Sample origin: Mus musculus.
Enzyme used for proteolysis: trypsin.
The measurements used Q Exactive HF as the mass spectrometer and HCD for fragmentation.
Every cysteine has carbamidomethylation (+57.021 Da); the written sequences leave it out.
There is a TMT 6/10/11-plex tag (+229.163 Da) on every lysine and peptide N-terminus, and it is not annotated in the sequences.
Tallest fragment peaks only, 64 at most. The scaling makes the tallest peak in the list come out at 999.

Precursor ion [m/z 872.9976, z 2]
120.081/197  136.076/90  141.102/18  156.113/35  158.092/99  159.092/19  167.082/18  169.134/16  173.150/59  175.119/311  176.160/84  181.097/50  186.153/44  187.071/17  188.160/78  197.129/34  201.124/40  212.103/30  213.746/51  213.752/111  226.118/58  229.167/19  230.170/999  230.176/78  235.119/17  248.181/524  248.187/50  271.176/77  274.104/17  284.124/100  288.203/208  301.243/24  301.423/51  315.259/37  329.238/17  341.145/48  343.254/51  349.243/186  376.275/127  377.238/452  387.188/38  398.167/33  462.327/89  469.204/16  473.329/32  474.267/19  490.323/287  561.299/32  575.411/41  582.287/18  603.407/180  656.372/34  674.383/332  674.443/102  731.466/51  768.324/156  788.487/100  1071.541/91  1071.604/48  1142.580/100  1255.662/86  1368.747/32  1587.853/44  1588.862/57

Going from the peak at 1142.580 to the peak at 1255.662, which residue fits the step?
The interval measures 113.082 and matches leucine or isoleucine (L/I), residue mass 113.084.

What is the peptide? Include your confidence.
FILAGGPADLSGELR
Confidence: 0.99
Close rivals: -

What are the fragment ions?
175.119 y1, 288.203 y2, 474.267 y4, 561.299 y5, 674.383 y6, 1071.541 y11, 1142.580 y12, 1255.662 y13, 1368.747 y14, 377.238 b1, 490.323 b2, 603.407 b3, 674.443 b4, 731.466 b5, 788.487 b6, 1071.604 b9, 158.092 y1-NH3, 271.176 y2-NH3, 656.372 y6-H2O, 349.243 a1, 462.327 a2, 575.411 a3, 187.071 AD internal, 201.124 LS internal, 212.103 GGP internal, 226.118 GPA internal, 274.104 SGE internal, 284.124 PAD internal, 341.145 GPAD internal, 387.188 ADLS internal, 120.081 imm. F, 230.170 intact tag